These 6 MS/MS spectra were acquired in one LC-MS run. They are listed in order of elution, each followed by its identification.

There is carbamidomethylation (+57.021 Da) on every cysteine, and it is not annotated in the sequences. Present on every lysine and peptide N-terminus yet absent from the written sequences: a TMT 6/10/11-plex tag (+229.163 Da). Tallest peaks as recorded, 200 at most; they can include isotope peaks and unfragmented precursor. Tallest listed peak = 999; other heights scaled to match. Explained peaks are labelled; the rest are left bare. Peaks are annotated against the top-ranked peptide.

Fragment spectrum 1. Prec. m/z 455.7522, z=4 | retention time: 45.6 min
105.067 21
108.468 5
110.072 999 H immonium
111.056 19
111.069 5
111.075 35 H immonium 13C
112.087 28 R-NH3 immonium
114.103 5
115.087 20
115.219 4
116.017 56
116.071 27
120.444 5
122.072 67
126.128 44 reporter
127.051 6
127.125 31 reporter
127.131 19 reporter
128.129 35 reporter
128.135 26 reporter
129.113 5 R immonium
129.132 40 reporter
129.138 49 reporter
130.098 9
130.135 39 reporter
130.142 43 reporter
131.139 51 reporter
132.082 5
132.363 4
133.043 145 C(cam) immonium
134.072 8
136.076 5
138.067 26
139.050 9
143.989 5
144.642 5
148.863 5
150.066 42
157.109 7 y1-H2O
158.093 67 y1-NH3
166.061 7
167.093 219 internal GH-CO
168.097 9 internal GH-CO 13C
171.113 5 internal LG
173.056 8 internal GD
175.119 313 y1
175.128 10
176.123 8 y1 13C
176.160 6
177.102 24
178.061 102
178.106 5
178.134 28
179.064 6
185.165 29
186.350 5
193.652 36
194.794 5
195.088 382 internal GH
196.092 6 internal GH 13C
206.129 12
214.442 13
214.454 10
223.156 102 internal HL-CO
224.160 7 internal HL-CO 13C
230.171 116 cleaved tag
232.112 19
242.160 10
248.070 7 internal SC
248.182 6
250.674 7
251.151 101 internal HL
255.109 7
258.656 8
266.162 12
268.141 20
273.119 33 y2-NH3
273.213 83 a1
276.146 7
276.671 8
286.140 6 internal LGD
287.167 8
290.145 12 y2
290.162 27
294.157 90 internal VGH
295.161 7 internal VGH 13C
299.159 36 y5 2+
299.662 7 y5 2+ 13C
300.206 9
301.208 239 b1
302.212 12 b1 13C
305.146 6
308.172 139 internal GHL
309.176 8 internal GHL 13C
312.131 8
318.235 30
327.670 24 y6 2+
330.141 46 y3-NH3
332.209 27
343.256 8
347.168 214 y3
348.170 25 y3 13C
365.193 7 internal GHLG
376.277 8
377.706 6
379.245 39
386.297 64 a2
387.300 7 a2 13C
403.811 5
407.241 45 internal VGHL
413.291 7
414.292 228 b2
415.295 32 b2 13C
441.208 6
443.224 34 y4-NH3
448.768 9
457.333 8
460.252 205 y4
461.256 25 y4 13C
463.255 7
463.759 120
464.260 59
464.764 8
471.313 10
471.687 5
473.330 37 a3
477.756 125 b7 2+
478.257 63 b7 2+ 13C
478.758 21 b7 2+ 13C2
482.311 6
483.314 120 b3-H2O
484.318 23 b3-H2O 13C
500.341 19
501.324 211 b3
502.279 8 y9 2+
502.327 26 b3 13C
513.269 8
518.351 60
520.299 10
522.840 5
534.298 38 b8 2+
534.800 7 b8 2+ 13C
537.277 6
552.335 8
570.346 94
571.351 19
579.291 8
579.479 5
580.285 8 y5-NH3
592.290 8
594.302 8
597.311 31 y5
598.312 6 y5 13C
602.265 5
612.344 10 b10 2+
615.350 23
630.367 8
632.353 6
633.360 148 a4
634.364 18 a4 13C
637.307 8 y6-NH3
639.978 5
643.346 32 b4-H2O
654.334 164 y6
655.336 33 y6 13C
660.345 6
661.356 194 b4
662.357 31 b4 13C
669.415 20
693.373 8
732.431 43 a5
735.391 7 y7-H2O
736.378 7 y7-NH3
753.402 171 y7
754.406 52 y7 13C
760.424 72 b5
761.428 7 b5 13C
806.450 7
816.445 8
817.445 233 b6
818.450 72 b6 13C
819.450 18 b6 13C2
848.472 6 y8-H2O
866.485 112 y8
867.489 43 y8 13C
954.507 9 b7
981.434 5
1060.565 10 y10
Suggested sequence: AISCVGHLVGHLGDR [0.99]
Molecular formula: C75[13C]4H131N24[15N]O22S; Explained intensity: 81%

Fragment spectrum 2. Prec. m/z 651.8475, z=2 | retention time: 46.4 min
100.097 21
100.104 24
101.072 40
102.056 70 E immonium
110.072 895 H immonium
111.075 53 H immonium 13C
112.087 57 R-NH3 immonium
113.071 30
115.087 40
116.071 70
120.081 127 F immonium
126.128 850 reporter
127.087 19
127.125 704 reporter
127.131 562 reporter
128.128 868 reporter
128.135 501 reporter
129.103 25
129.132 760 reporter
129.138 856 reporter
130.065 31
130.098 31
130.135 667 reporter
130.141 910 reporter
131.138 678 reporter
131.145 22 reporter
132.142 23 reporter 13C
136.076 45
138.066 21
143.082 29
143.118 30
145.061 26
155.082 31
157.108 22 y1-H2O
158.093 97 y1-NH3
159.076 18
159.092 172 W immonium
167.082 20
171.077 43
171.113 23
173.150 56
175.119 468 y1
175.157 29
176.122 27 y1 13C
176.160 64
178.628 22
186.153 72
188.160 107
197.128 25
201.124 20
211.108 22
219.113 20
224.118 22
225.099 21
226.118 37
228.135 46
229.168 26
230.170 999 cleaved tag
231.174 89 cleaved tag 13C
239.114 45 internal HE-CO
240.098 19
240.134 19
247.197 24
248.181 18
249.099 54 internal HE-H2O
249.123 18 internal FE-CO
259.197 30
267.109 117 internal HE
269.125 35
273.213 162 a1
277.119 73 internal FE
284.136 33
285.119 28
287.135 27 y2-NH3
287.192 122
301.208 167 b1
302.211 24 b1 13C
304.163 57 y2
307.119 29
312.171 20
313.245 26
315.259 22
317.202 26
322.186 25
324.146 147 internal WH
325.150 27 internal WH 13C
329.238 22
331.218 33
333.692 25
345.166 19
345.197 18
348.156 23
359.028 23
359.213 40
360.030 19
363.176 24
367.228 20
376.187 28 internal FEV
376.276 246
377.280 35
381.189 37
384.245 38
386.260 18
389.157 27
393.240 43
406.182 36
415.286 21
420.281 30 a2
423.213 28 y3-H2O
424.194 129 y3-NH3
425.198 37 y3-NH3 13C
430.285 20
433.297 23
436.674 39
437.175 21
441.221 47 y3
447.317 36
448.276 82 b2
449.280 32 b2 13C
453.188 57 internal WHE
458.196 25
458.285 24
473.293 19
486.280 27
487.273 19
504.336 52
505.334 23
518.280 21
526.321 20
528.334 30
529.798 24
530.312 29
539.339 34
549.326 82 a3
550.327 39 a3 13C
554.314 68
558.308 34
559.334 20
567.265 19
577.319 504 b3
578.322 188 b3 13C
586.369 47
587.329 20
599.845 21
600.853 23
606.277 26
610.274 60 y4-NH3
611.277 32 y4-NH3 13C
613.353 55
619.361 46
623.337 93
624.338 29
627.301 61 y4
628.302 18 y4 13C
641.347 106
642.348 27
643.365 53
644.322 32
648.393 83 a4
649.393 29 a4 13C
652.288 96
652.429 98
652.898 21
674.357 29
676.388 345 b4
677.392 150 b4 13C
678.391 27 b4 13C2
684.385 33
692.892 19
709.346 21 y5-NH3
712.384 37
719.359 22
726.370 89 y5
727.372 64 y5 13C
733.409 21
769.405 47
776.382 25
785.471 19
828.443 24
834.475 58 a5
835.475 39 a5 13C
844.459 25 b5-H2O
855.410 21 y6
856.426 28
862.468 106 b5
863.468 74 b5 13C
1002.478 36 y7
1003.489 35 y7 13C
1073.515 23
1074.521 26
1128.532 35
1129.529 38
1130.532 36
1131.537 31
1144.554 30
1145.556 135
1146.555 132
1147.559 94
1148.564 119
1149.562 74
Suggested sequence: AFEVWHER [0.99]
Molecular formula: C58[13C]4H88N15[15N]O15; Explained intensity: 74%

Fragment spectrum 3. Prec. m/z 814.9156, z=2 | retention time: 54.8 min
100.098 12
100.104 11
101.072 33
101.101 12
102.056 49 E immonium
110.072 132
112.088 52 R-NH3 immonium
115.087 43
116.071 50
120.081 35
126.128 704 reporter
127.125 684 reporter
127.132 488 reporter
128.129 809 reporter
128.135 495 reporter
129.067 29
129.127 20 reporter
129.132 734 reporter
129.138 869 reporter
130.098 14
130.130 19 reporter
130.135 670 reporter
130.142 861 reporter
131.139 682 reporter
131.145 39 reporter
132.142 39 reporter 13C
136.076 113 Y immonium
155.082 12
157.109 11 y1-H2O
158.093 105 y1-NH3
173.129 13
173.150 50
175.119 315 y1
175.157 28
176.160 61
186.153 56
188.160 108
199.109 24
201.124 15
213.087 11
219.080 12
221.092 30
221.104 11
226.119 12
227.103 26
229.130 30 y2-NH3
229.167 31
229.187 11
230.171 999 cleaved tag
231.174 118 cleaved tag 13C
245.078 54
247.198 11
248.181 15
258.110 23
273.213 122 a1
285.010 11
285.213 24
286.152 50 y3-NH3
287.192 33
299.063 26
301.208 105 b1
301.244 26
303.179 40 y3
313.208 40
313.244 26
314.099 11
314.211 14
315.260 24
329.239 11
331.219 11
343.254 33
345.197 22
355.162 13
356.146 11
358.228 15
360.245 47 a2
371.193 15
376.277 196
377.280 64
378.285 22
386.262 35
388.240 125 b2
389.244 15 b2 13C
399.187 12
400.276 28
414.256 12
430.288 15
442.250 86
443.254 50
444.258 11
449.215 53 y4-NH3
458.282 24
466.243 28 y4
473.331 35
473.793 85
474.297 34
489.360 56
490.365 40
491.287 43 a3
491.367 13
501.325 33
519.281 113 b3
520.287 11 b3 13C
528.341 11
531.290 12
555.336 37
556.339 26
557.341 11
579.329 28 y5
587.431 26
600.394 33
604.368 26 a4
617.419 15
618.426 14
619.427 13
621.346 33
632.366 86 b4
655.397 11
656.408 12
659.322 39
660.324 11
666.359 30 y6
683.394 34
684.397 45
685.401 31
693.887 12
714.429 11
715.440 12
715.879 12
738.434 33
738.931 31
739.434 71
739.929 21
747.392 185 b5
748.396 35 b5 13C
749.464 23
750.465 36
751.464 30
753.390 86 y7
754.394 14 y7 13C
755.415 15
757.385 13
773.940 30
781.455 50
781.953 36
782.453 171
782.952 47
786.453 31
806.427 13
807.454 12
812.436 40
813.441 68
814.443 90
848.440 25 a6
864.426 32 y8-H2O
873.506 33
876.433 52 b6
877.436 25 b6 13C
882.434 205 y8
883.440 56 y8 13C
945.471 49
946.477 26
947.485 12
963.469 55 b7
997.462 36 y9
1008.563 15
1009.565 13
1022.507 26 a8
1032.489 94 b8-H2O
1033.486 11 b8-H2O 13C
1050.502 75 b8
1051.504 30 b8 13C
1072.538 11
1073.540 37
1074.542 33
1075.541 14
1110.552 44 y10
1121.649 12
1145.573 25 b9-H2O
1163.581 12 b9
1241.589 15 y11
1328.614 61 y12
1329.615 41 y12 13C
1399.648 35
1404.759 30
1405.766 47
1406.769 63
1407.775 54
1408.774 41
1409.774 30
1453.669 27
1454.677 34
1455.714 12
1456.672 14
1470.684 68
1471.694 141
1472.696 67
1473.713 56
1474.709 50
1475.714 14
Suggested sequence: ASMLDESSLYGAR [0.99]
Molecular formula: C66[13C]4H114N17[15N]O24S; Explained intensity: 71%

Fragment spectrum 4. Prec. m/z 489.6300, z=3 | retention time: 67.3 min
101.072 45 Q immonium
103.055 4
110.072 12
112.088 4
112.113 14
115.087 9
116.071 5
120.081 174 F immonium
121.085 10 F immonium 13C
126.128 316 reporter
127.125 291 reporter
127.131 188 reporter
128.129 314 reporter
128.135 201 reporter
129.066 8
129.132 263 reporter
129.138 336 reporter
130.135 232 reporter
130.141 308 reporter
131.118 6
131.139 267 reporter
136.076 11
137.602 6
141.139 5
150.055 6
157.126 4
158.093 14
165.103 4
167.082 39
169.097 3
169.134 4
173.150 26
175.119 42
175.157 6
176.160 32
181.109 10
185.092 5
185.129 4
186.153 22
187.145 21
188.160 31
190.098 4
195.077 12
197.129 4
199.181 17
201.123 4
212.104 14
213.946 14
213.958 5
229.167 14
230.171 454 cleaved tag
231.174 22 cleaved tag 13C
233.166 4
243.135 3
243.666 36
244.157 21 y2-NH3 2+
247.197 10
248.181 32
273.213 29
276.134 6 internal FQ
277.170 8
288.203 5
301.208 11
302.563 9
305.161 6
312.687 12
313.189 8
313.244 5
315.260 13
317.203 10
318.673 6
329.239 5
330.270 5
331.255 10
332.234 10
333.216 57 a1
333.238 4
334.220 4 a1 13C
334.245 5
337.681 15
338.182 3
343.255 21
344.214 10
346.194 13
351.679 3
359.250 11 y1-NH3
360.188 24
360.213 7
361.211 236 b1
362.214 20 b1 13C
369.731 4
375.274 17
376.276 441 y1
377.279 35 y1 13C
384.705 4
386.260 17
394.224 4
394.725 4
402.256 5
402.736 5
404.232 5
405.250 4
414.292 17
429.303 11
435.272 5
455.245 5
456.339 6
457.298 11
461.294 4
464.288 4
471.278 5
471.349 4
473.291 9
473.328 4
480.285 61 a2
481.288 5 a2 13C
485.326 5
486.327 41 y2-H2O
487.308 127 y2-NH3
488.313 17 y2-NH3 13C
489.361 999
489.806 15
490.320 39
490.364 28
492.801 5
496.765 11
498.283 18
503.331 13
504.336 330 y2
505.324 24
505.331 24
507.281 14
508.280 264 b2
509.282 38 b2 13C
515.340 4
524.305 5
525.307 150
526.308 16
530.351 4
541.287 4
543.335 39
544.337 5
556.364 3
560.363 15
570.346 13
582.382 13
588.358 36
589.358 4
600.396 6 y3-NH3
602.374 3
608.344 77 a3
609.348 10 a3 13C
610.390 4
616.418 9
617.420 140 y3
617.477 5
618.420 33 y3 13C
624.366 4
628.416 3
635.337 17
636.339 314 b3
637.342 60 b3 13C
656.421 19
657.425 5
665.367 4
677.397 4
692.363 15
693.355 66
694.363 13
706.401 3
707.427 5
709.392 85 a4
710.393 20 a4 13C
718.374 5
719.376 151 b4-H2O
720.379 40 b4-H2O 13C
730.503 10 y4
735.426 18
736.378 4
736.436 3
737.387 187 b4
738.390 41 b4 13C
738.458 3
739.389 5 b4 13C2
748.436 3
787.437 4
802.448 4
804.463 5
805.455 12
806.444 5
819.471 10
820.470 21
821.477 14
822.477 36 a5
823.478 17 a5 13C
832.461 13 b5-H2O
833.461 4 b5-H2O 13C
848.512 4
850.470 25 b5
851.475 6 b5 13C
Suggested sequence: MFQTLIQK [0.90]
Molecular formula: C62[13C]8H117N13[15N]2O16S; Explained intensity: 70%

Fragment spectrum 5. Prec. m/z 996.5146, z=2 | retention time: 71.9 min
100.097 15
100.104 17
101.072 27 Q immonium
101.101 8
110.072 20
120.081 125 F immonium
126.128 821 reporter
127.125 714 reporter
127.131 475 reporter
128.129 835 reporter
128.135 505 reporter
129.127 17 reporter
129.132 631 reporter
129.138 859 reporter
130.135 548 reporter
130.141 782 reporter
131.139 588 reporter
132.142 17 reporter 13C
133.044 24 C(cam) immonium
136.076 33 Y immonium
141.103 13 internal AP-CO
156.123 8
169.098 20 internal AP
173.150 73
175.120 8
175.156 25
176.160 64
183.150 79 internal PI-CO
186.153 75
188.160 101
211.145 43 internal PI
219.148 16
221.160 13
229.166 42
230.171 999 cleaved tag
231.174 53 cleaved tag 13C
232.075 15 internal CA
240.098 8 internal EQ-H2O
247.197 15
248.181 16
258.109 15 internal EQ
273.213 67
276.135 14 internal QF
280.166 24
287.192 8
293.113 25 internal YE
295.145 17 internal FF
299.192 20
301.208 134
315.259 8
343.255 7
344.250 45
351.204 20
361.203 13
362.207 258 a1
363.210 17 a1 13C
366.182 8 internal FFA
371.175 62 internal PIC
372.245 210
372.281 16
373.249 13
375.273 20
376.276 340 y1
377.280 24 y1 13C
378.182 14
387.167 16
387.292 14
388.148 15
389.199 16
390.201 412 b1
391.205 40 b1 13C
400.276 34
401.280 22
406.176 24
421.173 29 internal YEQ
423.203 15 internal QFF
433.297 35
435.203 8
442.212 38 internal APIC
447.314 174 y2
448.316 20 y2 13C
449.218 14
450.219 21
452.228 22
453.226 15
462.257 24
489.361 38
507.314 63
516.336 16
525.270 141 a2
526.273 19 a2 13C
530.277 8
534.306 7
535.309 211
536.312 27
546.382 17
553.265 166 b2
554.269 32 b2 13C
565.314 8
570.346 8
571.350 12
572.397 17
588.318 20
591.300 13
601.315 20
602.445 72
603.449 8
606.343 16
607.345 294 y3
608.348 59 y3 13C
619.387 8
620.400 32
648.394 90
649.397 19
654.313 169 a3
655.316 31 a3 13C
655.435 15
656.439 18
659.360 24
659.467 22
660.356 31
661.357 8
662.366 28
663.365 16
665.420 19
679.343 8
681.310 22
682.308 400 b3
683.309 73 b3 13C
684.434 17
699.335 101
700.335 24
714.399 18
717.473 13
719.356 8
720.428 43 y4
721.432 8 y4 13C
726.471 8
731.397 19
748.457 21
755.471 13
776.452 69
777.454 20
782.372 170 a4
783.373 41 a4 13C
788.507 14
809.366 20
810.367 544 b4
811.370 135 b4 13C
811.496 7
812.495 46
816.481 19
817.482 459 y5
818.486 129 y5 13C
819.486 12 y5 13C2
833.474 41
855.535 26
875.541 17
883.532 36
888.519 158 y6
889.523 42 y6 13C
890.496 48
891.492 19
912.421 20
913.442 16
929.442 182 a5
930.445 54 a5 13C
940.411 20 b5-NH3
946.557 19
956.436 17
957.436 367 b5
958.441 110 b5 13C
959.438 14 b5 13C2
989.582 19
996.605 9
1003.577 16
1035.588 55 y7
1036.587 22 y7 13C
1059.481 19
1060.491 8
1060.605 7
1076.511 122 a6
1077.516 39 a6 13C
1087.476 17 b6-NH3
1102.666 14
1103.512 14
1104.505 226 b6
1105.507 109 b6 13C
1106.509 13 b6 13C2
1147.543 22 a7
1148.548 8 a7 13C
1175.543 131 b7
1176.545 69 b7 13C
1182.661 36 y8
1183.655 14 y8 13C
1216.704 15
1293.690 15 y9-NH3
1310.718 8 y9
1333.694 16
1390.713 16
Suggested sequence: CYEQFFAPICAK [0.99]
Molecular formula: C86[13C]8H140N18[15N]2O23S2; Explained intensity: 82%
Likely co-fragmented peptide: AAYLQNLNSADLLK, charge 2, m/z 996.59; its peaks: b2 372.25, y2 489.36, b3 535.31, y3 602.45, b4 648.39, y4 717.47, b5 776.45, y5 788.51, y6 875.54, b6 890.50, y7 989.58, b7 1003.58, y8 1102.67, y9 1216.70, b11 1390.71

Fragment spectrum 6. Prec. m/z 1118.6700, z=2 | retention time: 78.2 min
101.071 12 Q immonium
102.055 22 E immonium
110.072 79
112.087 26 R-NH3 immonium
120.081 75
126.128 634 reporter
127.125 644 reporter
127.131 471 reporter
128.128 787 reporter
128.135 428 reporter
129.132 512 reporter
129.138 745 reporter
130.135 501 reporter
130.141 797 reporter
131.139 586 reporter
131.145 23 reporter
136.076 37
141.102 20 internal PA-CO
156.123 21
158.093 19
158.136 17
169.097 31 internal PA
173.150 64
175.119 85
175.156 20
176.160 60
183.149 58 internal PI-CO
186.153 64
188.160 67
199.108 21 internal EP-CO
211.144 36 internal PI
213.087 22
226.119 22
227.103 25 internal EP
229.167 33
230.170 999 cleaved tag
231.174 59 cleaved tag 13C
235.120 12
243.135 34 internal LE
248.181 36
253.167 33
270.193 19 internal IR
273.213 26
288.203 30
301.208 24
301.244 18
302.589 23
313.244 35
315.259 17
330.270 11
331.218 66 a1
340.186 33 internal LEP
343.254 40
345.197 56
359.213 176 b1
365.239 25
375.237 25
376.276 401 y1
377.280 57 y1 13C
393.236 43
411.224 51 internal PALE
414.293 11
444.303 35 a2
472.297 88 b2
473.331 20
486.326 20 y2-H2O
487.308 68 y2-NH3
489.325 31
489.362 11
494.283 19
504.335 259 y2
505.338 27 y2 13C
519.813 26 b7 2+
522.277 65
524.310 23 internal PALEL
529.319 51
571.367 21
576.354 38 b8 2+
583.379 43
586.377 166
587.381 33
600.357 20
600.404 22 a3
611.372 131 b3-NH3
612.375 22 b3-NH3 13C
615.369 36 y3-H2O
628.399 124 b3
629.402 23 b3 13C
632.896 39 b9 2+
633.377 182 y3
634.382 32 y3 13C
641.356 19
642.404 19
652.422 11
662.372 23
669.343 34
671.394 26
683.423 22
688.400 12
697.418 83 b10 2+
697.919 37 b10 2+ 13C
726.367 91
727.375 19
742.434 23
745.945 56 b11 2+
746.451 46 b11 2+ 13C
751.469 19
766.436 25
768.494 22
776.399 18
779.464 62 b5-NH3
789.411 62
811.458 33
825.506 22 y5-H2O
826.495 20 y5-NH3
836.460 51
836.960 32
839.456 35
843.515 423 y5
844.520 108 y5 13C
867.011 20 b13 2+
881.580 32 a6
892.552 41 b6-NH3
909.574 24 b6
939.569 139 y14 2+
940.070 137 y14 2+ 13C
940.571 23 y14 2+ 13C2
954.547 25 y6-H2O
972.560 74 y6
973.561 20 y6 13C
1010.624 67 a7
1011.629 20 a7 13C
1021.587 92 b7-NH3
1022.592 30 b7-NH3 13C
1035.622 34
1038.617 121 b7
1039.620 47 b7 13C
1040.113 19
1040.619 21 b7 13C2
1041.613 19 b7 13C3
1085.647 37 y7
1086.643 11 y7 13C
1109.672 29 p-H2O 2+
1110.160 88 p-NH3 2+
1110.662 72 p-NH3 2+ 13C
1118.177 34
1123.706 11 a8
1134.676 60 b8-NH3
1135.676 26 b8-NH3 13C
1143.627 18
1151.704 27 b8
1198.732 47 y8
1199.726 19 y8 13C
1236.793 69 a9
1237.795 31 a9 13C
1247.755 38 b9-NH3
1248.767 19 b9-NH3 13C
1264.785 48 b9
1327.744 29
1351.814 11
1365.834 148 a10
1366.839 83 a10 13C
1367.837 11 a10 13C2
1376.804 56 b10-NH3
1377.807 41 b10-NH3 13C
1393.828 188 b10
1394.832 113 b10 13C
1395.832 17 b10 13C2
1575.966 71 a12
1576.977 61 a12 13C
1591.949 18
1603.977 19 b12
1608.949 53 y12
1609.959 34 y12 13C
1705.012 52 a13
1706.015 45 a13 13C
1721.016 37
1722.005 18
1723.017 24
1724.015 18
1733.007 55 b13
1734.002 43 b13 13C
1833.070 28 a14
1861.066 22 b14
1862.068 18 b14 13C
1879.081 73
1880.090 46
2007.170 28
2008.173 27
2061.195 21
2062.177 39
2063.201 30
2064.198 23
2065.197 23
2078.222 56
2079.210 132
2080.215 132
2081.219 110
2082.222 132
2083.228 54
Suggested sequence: EIRPALELLEPIEQK [0.99]
Molecular formula: C96[13C]8H176N22[15N]2O29; Explained intensity: 79%

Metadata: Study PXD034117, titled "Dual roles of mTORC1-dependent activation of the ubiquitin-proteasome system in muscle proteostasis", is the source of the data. The specimen is from Mus musculus. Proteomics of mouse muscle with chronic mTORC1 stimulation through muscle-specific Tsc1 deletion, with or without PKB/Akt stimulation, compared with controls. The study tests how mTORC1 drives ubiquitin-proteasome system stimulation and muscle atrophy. The sample: material: skeletal muscle. The sample was digested using trypsin. Instrument = Q Exactive HF.